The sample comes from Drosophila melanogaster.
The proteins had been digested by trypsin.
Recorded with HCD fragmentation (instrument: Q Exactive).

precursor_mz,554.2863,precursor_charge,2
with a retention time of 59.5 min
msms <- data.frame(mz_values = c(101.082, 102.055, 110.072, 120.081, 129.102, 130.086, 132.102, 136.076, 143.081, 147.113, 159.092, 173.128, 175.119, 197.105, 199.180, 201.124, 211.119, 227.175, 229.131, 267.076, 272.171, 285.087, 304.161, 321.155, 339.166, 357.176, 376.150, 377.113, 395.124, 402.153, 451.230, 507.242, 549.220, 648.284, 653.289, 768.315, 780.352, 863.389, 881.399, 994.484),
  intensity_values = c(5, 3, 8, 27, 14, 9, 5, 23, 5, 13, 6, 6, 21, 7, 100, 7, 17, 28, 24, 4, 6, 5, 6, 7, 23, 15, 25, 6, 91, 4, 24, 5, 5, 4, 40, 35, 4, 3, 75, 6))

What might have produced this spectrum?
LILDSDFER (confidence 99%)

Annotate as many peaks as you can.
102.06 (immonium E) | 120.08 (immonium F) | 175.12 (y1+) | 199.18 (a2+) | 227.18 (b2+) | 304.16 (y2+) | 376.15 (y6-NH3++) | 451.23 (y3+) | 653.29 (y5+) | 768.32 (y6+) | 863.39 (y7-H2O+) | 881.40 (y7+) | 994.48 (y8+)